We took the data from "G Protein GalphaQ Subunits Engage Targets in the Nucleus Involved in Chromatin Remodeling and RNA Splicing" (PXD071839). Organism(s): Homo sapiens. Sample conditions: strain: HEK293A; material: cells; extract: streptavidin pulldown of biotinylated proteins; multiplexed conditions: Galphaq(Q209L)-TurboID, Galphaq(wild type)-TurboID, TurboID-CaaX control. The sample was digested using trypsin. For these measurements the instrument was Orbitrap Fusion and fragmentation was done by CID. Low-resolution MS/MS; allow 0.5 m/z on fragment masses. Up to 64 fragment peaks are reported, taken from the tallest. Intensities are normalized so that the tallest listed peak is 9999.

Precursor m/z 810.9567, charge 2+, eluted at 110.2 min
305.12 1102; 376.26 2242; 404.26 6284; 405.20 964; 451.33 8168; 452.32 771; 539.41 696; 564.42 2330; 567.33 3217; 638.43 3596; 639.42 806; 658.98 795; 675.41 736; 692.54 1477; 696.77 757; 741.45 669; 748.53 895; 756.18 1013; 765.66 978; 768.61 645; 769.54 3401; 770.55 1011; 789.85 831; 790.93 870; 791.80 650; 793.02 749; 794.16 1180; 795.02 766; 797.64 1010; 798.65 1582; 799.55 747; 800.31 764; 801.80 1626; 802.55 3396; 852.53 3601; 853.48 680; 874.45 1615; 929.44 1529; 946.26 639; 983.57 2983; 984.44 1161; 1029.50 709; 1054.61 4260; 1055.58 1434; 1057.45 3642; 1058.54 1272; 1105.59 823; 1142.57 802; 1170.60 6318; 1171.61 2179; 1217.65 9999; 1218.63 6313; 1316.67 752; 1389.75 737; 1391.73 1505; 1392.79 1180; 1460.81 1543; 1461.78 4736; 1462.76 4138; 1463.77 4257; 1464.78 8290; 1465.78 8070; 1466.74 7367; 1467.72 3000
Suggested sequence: [+304.2071]-VYAMC[+57.0215]QIK[+304.2071] [very strong]
Chemical formula: C60[13C]14H123N13[15N]4O18S2; Calculated monoisotopic mass: 1619.9025 Da; Mass error: -2.2 ppm; Matched intensity: 56%; Bond coverage: 7 of 7; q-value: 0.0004; From protein: Protein transport protein Sec24B (SEC24B, O95487); Location: 1099-1106; Protein's organism: Homo sapiens; Observed mass: 1619.899 Da
What each peak is: 376.26 (a1); 404.26 (b1); 405.20 (b1+i); 451.33 (y1); 452.32 (y1+i); 539.41 (a2); 564.42 (y2); 567.33 (b2); 638.43 (b3); 639.42 (b3+i); 675.41 (y3-NH3); 692.54 (y3); 741.45 (a4); 769.54 (b4); 770.55 (b4+i); 801.80 (prec-H2O^2); 852.53 (y4); 853.48 (y4+i); 929.44 (b5); 983.57 (y5); 984.44 (y5+i); 1029.50 (a6); 1054.61 (y6); 1055.58 (y6+i); 1057.45 (b6); 1058.54 (b6+i); 1142.57 (a7); 1170.60 (b7); 1171.61 (b7+i); 1217.65 (y7); 1218.63 (y7+i)